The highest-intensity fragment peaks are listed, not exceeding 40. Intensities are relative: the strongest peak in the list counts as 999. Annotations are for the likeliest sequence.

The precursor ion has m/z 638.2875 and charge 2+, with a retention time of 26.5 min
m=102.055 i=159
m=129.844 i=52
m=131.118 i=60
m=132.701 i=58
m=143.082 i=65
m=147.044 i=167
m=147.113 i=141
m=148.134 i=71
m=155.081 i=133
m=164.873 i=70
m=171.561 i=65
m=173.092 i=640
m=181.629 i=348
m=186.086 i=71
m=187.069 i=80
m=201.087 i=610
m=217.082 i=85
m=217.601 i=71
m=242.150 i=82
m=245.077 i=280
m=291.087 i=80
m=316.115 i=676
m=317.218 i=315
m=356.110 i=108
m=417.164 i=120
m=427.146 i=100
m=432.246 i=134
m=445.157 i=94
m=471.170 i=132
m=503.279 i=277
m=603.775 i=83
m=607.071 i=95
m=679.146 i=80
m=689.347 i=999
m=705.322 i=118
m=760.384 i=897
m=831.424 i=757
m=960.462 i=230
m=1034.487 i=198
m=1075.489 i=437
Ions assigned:
- 147.113: y(1)
- 317.218: y(3)
- 432.246: y(4)
- 503.279: y(5)
- 689.347: y(7)
- 760.384: y(8)
- 831.424: y(9)
- 960.462: y(10)
- 1075.489: y(11)
- 201.087: b(2)
- 316.115: b(3)
- 445.157: b(4)
- 427.146: b(4)-H2O
- 173.092: a(2)
- 417.164: a(4)
- 143.082: internal AA
- 217.082: internal ED-CO
- 245.077: internal ED
- 102.055: imm. E
Peptide candidates:
* AEDEAAGEADGLK (0.99)
Modified residues: none | Molecular formula: C51H82N14O24 | Mass error: -1.7 ppm | Explained intensity: 76% | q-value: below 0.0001 | Measured neutral mass: 1274.560 Da | Stretches of unproven order: A1-E2, G7-E8, G11-L12

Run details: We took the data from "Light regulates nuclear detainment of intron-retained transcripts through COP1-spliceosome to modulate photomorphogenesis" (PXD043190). In terms of species, the sample is from Arabidopsis thaliana. The peptides result from digestion with trypsin. Tandem mass spectra were obtained on Orbitrap Fusion by means of HCD fragmentation.